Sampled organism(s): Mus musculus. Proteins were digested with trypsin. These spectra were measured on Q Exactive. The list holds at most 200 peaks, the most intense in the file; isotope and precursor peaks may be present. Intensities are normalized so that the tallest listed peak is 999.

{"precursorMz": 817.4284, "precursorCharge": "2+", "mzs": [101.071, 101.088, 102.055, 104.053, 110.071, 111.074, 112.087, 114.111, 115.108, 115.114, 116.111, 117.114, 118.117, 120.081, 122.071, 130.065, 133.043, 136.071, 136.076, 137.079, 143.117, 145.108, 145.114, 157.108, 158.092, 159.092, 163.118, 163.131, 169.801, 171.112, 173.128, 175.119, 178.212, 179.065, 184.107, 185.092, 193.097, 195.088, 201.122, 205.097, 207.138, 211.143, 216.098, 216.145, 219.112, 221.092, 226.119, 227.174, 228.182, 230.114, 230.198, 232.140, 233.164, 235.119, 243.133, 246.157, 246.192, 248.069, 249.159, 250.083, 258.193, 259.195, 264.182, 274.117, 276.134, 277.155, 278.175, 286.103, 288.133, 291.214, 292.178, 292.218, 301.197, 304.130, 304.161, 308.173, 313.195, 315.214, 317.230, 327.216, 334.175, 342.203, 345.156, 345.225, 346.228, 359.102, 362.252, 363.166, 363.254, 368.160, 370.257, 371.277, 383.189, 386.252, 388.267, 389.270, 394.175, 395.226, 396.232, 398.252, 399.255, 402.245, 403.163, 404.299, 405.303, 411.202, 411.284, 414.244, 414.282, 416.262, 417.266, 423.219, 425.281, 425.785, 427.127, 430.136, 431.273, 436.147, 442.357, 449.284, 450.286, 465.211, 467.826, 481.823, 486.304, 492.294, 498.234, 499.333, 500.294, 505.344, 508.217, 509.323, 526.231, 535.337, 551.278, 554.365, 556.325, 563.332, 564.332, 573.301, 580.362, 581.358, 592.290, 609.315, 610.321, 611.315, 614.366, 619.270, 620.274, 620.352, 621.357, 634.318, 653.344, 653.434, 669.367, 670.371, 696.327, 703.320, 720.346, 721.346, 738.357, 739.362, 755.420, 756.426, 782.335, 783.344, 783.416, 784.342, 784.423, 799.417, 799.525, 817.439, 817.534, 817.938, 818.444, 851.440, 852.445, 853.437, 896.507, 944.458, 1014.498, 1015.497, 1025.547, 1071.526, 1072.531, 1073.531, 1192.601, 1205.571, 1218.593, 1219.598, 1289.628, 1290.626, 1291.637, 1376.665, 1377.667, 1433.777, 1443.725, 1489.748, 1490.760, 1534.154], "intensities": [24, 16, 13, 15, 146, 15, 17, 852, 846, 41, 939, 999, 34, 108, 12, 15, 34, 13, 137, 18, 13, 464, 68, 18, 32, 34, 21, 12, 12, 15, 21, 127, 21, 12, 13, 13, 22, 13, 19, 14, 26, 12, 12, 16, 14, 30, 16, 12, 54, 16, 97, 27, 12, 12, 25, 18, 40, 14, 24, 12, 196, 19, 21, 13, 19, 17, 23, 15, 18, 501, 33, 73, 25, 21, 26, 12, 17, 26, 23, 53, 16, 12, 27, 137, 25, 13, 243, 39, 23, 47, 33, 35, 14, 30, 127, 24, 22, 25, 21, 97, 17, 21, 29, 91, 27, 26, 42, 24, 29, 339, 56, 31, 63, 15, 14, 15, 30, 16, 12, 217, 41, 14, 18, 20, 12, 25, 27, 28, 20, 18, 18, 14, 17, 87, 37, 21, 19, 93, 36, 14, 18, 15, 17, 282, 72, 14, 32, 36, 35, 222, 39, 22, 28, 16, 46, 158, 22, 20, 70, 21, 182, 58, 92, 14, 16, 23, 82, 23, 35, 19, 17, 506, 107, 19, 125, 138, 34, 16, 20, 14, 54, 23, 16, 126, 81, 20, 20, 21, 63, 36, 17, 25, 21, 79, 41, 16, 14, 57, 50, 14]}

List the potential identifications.
1) [+144.1021]-ISAFGYLEC[+57.0215]SAK[+144.1021] - 99%

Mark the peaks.
ion	m/z
immonium E	102.055
reporter ion	114.111
reporter ion	115.108
reporter ion	115.114
reporter ion	116.111
reporter ion	117.114
reporter ion isotope	118.117
immonium F	120.081
immonium C(cam)	133.043
immonium Y	136.076
immonium Y isotope	137.079
tag ion	145.108
int. GY-28	193.097
int. FG	205.097
int. AF	219.112
int. GY	221.092
a1	230.198
int. LE	243.133
int. C[+57.0215]S	248.069
int. YL-28	249.159
b1	258.193
b1 isotope	259.195
int. AFG	276.134
int. YL	277.155
y1	291.214
y1 isotope	292.218
a2	317.230
b2-18	327.216
int. GYL	334.175
b2	345.225
b2 isotope	346.228
y2	362.252
int. SAFG	363.166
y2 isotope	363.254
int. FGY	368.160
a3	388.267
a3 isotope	389.270
b3-18	398.252
b3-18 isotope	399.255
int. LEC[+57.0215]	403.163
b3	416.262
b3 isotope	417.266
y3-18	431.273
y3	449.284
y3 isotope	450.286
a4	535.337
b4	563.332
b4 isotope	564.332
y4-17	592.290
y4	609.315
y4 isotope	610.321
b5	620.352
b5 isotope	621.357
y5-18	720.346
y5-18 isotope	721.346
y5	738.357
y5 isotope	739.362
a6	755.420
a6 isotope	756.426
b6	783.416
b6 isotope	784.423
y6	851.440
y6 isotope	852.445
b7	896.507
y7	1014.498
y7 isotope	1015.497
b8	1025.547
y8	1071.526
y8 isotope	1072.531
y8 2nd isotope	1073.531
y9	1218.593
y9 isotope	1219.598
y10	1289.628
y10 isotope	1290.626
y10 2nd isotope	1291.637
y11	1376.665
y11 isotope	1377.667

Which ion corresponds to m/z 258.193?
The ion b1 accounts for m/z 258.193: the first residue (I), charge 1+.

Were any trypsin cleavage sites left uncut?
The peptide contains none.

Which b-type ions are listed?
b1, b2, b3, b4, b5, b6, b7 and b8.

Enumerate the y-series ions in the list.
y1, y2, y3, y4, y5, y6, y7, y8, y9, y10 and y11.